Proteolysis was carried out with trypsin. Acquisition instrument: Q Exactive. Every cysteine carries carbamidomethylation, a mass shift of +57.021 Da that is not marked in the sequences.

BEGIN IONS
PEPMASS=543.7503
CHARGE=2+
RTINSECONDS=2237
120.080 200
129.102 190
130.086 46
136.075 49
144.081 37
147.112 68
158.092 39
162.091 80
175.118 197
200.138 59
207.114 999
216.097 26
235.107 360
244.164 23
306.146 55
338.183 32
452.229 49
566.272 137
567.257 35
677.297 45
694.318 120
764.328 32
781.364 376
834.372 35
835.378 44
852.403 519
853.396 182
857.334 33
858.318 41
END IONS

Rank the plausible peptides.
SFASQNNYR (confident, 99%)

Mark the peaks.
207.114 is a2 | 852.403 is y7 | 781.364 is y6 | 235.107 is b2 | 120.080 is imm. F | 175.118 is y1 | 566.272 is y4 | 694.318 is y5 | 306.146 is b3 | 452.229 is y3 | 136.075 is imm. Y | 677.297 is y5-NH3 | 835.378 is y7-NH3 | 158.092 is y1-NH3 | 834.372 is y7-H2O | 338.183 is y2 | 764.328 is y6-NH3 | 216.097 is int SQ

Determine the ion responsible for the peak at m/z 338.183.
At m/z 338.183 the ion is y2, which denotes the last 2 residues (YR), charge 1+.

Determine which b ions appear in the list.
b2 and b3.